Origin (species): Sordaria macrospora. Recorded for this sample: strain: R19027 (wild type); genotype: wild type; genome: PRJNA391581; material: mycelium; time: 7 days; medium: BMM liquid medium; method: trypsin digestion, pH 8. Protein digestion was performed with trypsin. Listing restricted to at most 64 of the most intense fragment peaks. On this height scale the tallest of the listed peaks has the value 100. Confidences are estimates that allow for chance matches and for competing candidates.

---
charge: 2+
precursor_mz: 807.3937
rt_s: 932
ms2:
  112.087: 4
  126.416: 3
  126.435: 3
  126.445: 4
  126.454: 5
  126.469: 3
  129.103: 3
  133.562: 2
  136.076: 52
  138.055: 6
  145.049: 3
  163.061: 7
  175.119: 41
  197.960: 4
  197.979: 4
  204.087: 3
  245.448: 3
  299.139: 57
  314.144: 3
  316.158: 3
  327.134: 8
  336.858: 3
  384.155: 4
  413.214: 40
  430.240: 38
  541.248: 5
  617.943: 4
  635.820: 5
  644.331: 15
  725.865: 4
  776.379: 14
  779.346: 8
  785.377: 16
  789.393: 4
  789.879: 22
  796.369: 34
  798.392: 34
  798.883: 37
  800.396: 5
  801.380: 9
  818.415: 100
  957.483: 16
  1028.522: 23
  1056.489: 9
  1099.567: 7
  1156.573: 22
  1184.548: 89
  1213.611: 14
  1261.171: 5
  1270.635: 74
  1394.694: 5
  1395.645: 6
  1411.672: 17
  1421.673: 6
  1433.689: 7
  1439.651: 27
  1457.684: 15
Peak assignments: 175.119 is y1+, 430.240 is y4+, 818.415 is y7+, 644.331 is y13++, 725.865 is y14++, 327.134 is b2+, 384.155 is b3+, 796.369 is b8+, 1056.489 is b10+, 1184.548 is b11+, 316.158 is y3-NH3+, 413.214 is y4-NH3+, 957.483 is y8-NH3+, 1028.522 is y9-NH3+, 1099.567 is y10-NH3+, 1213.611 is y12-NH3+, 1270.635 is y13-NH3+, 635.820 is y13-NH3++, 1433.689 is y14-NH3+, 779.346 is b8-NH3+, 299.139 is a2+, 798.392 is precursor-H2O++, 798.883 is precursor-NH3++, 112.087 is imm R-NH3, 136.076 is imm Y
Ranking:
1) YYGGGAARPYQPGTR | 99%
Modified residues: none
Chemical formula: C72H104N22O21
Calculated mass: 1612.7746 Da
Mass error: -1.1 ppm
Explained intensity: 75%
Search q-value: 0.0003
Protein: DUF7732 domain-containing protein (SMACR_04995, A0A8S9A4W6)
Residues: 54-68
Species: Sordaria macrospora
Precursor neutral mass: 1612.773 Da
Residues whose order the peaks leave open: G4-R8, P9-Y10, P12-T14